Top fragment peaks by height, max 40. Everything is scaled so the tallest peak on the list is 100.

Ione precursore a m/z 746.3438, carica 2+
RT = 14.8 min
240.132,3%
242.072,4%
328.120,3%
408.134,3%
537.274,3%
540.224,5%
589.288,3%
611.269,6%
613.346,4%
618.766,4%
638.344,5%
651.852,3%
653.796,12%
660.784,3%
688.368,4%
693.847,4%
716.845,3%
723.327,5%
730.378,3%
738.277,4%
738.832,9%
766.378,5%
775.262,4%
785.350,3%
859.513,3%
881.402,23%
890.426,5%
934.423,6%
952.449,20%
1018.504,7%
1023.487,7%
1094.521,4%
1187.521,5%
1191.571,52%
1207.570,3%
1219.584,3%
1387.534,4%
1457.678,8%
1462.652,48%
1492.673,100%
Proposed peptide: NADPAAADQTFSQR 99%
Calculated mass: 1490.6750 Da
Error: -1.3 ppm
Intensity explained: 35%
Protein: Myosin-1 (PDIGIT_LOCUS4519, A0A9W4XK58)
Location: 491-504
Taxon: Periconia digitata
Precursor neutral mass: 1490.673 Da
Order not shown by the fragments: N1-A2, Q9-T10, F11-R14
Assigned peaks: 537.274 is y4, 766.378 is y6, 881.402 is y7, 952.449 is y8, 1023.487 is y9, 1094.521 is y10, 1191.571 is y11, 653.796 is y12²⁺, 611.269 is b7, 934.423 is y8-H2O, 240.132 is int. PAA

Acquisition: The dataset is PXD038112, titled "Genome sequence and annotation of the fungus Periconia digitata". Biological source: Periconia digitata. Sample conditions: strain: Y3 (CNCM I-4278); material: mycelium. The sample was digested using trypsin. The instrument used was timsTOF Pro.